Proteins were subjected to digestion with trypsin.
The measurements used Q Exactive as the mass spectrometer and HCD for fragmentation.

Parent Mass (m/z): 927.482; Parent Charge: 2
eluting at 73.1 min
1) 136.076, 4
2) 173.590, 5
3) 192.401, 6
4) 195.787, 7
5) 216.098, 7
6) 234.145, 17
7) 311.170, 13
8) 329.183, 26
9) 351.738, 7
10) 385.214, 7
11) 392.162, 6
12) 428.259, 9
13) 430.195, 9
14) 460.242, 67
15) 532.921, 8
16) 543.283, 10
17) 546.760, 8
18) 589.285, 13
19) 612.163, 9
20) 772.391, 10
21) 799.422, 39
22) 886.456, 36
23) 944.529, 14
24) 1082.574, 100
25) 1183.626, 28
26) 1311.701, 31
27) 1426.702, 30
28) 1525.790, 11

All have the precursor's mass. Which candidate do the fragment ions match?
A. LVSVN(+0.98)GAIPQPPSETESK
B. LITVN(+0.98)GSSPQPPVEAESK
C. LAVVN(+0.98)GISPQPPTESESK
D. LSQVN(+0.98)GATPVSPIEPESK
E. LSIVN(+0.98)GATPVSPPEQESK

D, namely LSQVN(+0.98)GATPVSPIEPESK.

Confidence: 0.99
Interpreted peaks: 216.098 is internal SQ, 234.145 is y2, 311.170 is b3-H2O, 329.183 is b3, 428.259 is b4, 430.195 is internal SQVN(+0.98), 460.242 is y4, 543.283 is b5, 589.285 is y5, 772.391 is b8, 799.422 is y7, 886.456 is y8, 1082.574 is y10, 1183.626 is y11, 1311.701 is y13, 1426.702 is y14, 1525.790 is y15